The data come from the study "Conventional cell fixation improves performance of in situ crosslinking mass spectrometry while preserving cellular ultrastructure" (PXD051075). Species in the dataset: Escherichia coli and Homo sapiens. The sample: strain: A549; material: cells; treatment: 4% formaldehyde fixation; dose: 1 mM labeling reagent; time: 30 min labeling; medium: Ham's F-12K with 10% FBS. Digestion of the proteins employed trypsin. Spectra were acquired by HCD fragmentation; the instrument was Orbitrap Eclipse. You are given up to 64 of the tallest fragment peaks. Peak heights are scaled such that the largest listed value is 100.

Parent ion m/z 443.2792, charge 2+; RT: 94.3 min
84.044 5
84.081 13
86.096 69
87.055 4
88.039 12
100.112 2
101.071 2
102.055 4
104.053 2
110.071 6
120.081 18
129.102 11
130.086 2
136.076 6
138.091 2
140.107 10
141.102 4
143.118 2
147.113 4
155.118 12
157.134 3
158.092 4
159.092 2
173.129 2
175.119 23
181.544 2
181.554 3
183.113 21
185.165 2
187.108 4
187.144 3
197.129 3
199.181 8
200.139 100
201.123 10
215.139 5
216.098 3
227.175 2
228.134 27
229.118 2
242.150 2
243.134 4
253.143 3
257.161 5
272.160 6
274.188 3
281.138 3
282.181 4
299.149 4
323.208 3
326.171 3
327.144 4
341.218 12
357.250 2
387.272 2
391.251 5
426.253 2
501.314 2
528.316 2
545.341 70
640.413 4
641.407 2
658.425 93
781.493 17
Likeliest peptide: NLIKELR
Match confidence: outside chance
Other candidates: NLLTGLVR (outside chance)
The evidence is split between these peptides.
Neutral mass: 884.544 Da
What each peak is for the leading candidate: imm. E-H2O (84.044), imm. K-NH3 (84.081), imm. L/I (86.096), a1 (87.055), imm. E (102.055), y1-NH3 (158.092), y1 (175.119), int LI-CO (199.181), a2 (200.139), int EL-CO (215.139), int LI (227.175), b2 (228.134), int EL (243.134), b3-H2O (323.208), b3 (341.218), y4-NH3 (528.316), y4 (545.341), y5-H2O (640.413), y5 (658.425)